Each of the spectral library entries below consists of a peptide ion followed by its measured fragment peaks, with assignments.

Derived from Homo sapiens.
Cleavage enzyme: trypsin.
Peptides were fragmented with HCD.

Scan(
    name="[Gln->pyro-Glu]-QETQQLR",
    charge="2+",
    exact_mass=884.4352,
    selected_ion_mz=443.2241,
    ms2=[(116.071, 30), (119.082, 86), (129.066, 65), (129.103, 41), (158.093, 82, "y1-NH3"), (167.082, 85), (175.119, 620, "y1"), (185.092, 23), (195.077, 207), (201.123, 28), (212.103, 108, "TQ-H2O internal"), (213.087, 167, "a2"), (223.071, 69, "b2-H2O"), (229.118, 29), (230.113, 229, "TQ internal"), (239.114, 22), (240.098, 59), (241.082, 202, "b2"), (255.145, 32), (257.124, 33, "QQ internal"), (263.658, 93), (264.156, 39), (271.176, 58, "y2-NH3"), (275.635, 37), (278.113, 23), (280.092, 23), (284.148, 208), (288.203, 554, "y2"), (296.125, 55), (296.664, 26), (297.157, 30), (305.670, 43), (306.107, 34), (306.164, 40), (312.177, 70), (314.134, 28, "a3"), (314.674, 156, "y5-NH3++"), (323.135, 44), (323.188, 97, "y5++"), (324.119, 129, "b3-H2O"), (341.146, 270, "ETQ-H2O internal"), (342.127, 151, "b3"), (358.173, 27, "TQQ internal"), (359.156, 46, "ETQ internal"), (381.223, 32), (398.252, 91, "y3-H2O"), (399.234, 174, "y3-NH3"), (416.262, 999, "y3"), (417.196, 43), (425.707, 125), (452.178, 148, "b4-H2O"), (470.190, 39, "b4"), (509.285, 27), (510.269, 128), (526.309, 34, "y4-H2O"), (527.294, 449, "y4-NH3"), (544.321, 435, "y4"), (563.208, 52), (580.237, 28, "b5-H2O"), (584.318, 52), (598.246, 52, "b5"), (610.329, 52), (628.340, 77, "y5-NH3"), (645.367, 269, "y5")]
)
Estimated confidence: 99%

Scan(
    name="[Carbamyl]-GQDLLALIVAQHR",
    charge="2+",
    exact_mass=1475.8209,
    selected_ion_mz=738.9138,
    ms2=[(120.080, 169), (129.102, 103), (133.085, 163), (136.075, 79), (147.112, 70), (173.128, 332), (175.118, 186, "y1"), (177.112, 69), (185.128, 45, "LA internal"), (186.087, 63), (199.180, 165, "LL-CO internal"), (200.138, 108), (201.122, 412), (218.150, 61), (227.174, 85, "LL internal"), (228.133, 114), (229.093, 132, "b2"), (244.092, 100, "QD internal"), (277.084, 41), (284.087, 63), (298.211, 62, "LLA internal"), (301.113, 224), (312.178, 70, "y2"), (314.206, 173), (327.092, 85, "b3-NH3"), (341.217, 112), (344.118, 999, "b3"), (390.167, 75), (414.197, 43), (417.215, 53), (429.207, 136, "a4"), (440.174, 45, "b4-NH3"), (440.234, 84, "y3"), (457.202, 643, "b4"), (503.254, 49), (511.271, 203, "y4"), (524.770, 44), (546.286, 113), (570.285, 345, "b5"), (610.339, 439, "y5"), (633.285, 61), (641.322, 268, "b6"), (659.371, 138), (706.395, 43, "y6-NH3"), (723.422, 534, "y6"), (746.379, 75), (754.424, 52), (772.456, 78), (801.458, 42), (836.506, 545, "y7"), (859.466, 75), (890.524, 52, "y8-NH3"), (901.500, 115), (907.542, 939, "y8"), (914.543, 43), (984.535, 116), (1020.627, 525, "y9"), (1022.512, 113), (1048.531, 156), (1097.621, 47), (1133.719, 80, "y10"), (1135.601, 110), (1161.610, 53), (1248.727, 115, "y11")]
)
Estimated confidence: 99%